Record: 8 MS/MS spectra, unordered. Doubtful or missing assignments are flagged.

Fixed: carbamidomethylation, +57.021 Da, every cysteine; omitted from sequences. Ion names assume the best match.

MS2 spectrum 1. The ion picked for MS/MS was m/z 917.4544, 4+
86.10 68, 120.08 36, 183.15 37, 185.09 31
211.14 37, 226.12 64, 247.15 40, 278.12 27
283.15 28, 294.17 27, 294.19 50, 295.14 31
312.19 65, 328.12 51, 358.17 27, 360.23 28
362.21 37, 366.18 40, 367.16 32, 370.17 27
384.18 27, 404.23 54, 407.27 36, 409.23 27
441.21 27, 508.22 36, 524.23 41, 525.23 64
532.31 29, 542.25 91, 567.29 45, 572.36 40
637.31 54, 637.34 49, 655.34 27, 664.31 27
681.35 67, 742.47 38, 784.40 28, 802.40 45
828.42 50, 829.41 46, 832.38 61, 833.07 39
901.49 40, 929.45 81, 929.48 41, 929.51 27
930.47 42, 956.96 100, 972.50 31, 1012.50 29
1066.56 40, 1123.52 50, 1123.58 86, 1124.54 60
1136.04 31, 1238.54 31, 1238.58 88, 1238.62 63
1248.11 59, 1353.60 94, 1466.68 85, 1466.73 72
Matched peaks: {"y3 +QTR": 404.23, "y4 +Y": 567.29, "y5 +N": 681.35, "y7 +TF": 929.45, "y9 +GH": 1123.52, "y10 +D": 1238.54, "y11 +D": 1353.60, "y12 +L": 1466.68, "y16 2+": 956.96, "y22 2+": 1248.11, "y22 3+": 832.38, "b3 +DDP": 328.12, "b4 +I": 441.21, "b5 +T": 542.25, "b6 +L": 655.34, "b7 +F": 802.40, "b8 +V": 901.49, "b9 +A": 972.50, "y5-NH3": 664.31, "y8-NH3 2+": 525.23, "b5-H2O": 524.23, "b6-H2O": 637.31, "b7-H2O": 784.40, "internal PQG": 283.15, "internal PIT": 312.19, "internal TLF": 362.21, "Imm-L/I": 86.10, "Imm-F": 120.08}
Best candidate: DDPITLFVALSPQGTAQGELFLDDGHTFNYQTR
Probability: 0.90

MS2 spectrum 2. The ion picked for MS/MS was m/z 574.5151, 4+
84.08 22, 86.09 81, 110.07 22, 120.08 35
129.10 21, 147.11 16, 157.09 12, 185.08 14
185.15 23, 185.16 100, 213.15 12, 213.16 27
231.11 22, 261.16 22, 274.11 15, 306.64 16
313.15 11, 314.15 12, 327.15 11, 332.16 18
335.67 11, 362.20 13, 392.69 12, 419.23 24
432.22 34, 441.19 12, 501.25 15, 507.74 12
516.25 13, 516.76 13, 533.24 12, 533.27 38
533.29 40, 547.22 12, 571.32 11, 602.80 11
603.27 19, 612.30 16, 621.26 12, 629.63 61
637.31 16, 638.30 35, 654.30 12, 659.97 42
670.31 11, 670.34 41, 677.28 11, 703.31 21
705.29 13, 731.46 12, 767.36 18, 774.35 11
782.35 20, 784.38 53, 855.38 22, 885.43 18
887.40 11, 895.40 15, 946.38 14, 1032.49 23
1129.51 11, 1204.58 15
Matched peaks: {"y1 +K": 147.11, "y3 +GG": 261.16, "y4 +T": 362.20, "y5 +G": 419.23, "y6 +N": 533.27, "y7 +H": 670.34, "y7 2+": 335.67, "y8 +N": 784.38, "y8 2+": 392.69, "y9 +T": 885.43, "y10 +F": 1032.49, "y10 2+": 516.76, "y6-NH3": 516.25, "y7-NH3 2+": 327.15, "y8-NH3": 767.36, "y10-H2O 2+": 507.74, "y11-H2O": 1129.51, "Imm-L/I": 86.09, "Imm-H": 110.07, "Imm-F": 120.08}
Best candidate: IIPQFM[+15.9949]CQGGDFTNHNGTGGK
Probability: 0.90

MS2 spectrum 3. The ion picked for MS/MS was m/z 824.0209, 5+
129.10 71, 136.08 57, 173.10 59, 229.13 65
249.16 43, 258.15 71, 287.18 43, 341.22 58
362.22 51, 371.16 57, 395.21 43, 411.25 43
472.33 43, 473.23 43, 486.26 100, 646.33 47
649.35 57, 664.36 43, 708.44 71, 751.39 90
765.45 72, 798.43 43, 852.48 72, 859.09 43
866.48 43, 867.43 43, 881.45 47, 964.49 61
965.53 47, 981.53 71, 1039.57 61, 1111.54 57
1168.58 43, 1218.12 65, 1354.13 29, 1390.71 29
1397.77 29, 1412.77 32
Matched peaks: {"y3 +VHR": 411.25, "y8": 852.48, "y9 +E": 981.53, "b5": 649.35, "y9-NH3": 964.49}
Best candidate: YSVWIGGSILASLSTFQQM[+15.9949]WISKQEYDESGPSIVHR
Probability: 0.60

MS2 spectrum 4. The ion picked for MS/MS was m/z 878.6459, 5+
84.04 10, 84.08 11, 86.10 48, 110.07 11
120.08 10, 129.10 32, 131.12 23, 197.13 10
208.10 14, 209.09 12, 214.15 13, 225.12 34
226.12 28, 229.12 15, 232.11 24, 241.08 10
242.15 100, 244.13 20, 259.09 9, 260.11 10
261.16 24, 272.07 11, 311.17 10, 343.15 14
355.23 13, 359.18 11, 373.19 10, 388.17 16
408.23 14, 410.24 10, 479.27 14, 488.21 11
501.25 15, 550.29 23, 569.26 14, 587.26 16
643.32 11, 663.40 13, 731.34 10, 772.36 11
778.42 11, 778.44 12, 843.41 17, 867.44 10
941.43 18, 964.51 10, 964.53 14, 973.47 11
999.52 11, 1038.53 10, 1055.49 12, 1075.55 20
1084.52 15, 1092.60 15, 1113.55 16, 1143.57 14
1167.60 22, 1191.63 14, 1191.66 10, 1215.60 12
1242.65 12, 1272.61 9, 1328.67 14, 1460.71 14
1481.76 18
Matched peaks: {"y2 +NK": 261.16, "y3 +F": 408.23, "y4 +A": 479.27, "y5 +A": 550.29, "y6 +I": 663.40, "y7 +D": 778.42, "y9 +SV": 964.51, "y11 +VQ": 1191.63, "y15 2+": 867.44, "y18 2+ +ITK": 1038.53, "y20 2+ +EE": 1167.60, "y26 2+": 1481.76, "b2 +LQ": 242.15, "b3 +I": 355.23, "b5 +QC": 643.32, "b11": 1328.67, "y2-NH3": 244.13, "y10-NH3": 1075.55, "y17-NH3 2+": 973.47, "b2-NH3": 225.12, "b19-NH3 2+": 1084.52, "a2": 214.15, "internal QCV": 388.17, "Imm-K-NH3": 84.08, "Imm-L/I": 86.10, "Imm-H": 110.07, "Imm-F": 120.08}
Best candidate: LQIQCVVEDDKVGTDLLEEEITKFEEHVQSVDIAAFNK
Probability: 0.90

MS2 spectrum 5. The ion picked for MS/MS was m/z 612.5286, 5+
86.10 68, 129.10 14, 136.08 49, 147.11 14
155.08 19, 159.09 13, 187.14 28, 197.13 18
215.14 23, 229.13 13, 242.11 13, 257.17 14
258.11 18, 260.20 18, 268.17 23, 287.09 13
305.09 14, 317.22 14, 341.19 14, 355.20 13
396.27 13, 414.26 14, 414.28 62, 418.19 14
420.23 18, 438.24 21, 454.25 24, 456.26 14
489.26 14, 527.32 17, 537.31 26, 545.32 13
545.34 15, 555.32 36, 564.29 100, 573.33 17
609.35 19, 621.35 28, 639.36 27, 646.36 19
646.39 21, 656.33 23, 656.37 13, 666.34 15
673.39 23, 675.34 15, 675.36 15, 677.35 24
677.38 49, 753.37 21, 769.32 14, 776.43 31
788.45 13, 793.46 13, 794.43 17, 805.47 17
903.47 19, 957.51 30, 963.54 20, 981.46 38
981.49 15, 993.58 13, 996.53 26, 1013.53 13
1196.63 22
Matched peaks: {"y1 +K": 147.11, "y2 +I": 260.20, "y3 +C": 420.23, "y5 +GS": 564.29, "y6 +I": 677.35, "y7 +V": 776.43, "y9 +GY": 996.53, "b2 +TL": 215.14, "b6": 573.33, "y15-NH3 2+": 794.43, "b2-H2O": 197.13, "b4-H2O": 355.20, "b6-H2O": 555.32, "a2": 187.14, "internal GSC": 305.09, "Imm-L/I": 86.10, "Imm-Y": 136.08}
Best candidate: TLTGTVIDSGDGVTHVIPVAEGYVIGSCIK
Probability: 0.90

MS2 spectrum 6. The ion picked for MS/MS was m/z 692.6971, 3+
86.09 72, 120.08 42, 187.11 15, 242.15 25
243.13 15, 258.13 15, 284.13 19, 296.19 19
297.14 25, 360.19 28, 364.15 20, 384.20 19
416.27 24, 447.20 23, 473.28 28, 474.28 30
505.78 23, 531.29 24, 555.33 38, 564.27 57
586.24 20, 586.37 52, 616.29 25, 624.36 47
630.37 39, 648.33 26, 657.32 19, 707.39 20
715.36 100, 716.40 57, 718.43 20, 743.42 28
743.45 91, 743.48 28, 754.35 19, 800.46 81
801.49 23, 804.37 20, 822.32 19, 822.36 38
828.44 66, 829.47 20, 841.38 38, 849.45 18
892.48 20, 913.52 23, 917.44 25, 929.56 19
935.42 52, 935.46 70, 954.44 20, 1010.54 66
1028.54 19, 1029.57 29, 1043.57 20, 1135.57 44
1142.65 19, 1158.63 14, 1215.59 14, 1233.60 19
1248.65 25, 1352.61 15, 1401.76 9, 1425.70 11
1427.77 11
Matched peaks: {"y5": 564.27, "y7 +EE": 822.36, "y8 +I": 935.42, "y10 +SI": 1135.57, "y11 +I": 1248.65, "b5": 555.33, "b6 +C": 715.36, "b7 +I": 828.44, "b9 +IS": 1028.54, "y8-H2O": 917.44, "b9-H2O": 1010.54, "b9-H2O 2+": 505.78, "Imm-L/I": 86.09}
Best candidate: RAIVDCIISIIEENSESK
Probability: 0.90

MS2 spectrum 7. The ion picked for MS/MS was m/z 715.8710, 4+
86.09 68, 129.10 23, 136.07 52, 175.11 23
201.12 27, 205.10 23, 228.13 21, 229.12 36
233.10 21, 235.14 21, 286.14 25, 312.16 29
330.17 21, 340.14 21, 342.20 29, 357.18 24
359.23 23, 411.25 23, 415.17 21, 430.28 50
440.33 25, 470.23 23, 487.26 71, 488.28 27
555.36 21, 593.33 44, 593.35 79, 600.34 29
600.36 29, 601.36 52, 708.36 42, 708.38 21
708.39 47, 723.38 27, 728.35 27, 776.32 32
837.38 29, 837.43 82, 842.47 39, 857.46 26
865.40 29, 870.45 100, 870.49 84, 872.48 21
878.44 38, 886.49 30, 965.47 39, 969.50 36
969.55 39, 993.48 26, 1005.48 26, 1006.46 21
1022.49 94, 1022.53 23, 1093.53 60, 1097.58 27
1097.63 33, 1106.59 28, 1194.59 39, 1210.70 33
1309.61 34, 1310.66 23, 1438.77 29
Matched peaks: {"y4": 430.28, "y5 +Y": 593.33, "y6 +D": 708.36, "y8 +QE": 965.47, "y9 +G": 1022.49, "y10 +A": 1093.53, "y11 +T": 1194.59, "y12 +D": 1309.61, "b4": 440.33, "b5 +D": 555.36, "b8 +GEE": 870.45, "b10 +VQ": 1097.58, "b13 +IDI": 1438.77, "y9-NH3": 1005.48, "internal IDI": 342.20}
Best candidate: KVVLDGEEVQIDILDTAGQEDYAAIR
Probability: 0.99

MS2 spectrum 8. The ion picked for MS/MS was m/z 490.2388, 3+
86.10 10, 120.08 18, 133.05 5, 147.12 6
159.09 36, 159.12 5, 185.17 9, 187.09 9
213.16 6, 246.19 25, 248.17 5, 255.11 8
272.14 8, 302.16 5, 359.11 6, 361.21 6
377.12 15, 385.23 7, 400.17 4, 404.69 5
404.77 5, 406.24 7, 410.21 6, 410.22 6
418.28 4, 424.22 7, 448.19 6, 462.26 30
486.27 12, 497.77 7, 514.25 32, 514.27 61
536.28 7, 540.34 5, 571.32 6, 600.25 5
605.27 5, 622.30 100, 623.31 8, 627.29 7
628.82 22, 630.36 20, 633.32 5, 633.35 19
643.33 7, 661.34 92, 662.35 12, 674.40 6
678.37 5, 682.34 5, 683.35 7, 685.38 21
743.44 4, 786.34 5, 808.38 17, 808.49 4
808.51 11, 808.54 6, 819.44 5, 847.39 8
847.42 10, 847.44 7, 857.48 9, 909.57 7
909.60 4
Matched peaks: {"y1 +K": 147.12, "y2 +V": 246.19, "y3 +D": 361.21, "y4 +T": 462.26, "y5 +C": 622.30, "y6 +W": 808.38, "y6 2+": 404.69, "b2 +DR": 272.14, "b3 +L": 385.23, "b4 +E": 514.27, "b5 +F": 661.34, "b6 +W": 847.42, "b6 2+": 424.22, "y5-NH3": 605.27, "b2-NH3": 255.11, "b5-H2O": 643.33, "a5": 633.35, "internal CTD-H2O": 359.11, "internal CTD": 377.12, "Imm-L/I": 86.10, "Imm-F": 120.08, "Imm-W": 159.09}
Best candidate: DRLEFWCTDVK
Probability: 0.99

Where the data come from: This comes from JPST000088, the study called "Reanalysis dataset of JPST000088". The material is from Homo sapiens. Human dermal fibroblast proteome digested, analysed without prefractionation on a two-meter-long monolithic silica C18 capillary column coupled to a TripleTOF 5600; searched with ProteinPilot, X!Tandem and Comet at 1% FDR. Peptides were produced with trypsin as the protease. The instrument in this experiment was TripleTOF 5600.